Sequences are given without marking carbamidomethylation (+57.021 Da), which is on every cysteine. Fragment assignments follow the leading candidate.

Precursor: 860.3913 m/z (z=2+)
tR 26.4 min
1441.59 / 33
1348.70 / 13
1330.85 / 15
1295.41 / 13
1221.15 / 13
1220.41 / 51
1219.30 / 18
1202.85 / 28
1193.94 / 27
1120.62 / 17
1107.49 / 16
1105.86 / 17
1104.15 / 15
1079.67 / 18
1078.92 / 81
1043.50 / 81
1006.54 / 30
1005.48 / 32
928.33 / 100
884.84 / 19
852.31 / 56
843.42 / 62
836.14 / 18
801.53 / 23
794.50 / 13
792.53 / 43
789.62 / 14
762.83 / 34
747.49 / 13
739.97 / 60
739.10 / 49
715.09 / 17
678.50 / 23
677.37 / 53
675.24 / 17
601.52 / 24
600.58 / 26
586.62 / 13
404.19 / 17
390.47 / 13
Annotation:
| m/z | ion |
|---|---|
| 390.47 | y3 |
| 677.37 | y6 |
| 792.53 | y7 |
| 1005.48 | y9 |
| 1120.62 | y10 |
| 739.10 | y13^2+ |
| 600.58 | b5 |
| 928.33 | b8 |
| 1043.50 | b9 |
| 794.50 | y14-H2O^2+ |
| 1330.85 | b12 or y12-NH3 |
| 852.31 | precursor-NH3^2+ |
| 678.50 | y6 isotope |
Sequences that fit:
1. NEEKVDNVDTADNTR, 0.99
Mods: none
Molecular formula: C67H110N22O31
Monoisotopic mass: 1718.7707 Da
Share of listed intensity explained: 42%
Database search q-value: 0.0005
Source protein: NTF2 domain-containing protein (Tb10.70.5500, Q38C20)
Position in protein: 348-362

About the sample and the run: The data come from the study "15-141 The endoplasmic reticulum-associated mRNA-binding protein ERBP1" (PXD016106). Source species: Trypanosoma brucei. The sample: material: bloodstream-form cells, affinity-purified protein complexes; extract: tandem affinity purification eluate. Protease for the digest: trypsin. Mass spectrometer LTQ Orbitrap, fragmentation CID. Fragment tolerance: 0.5 m/z.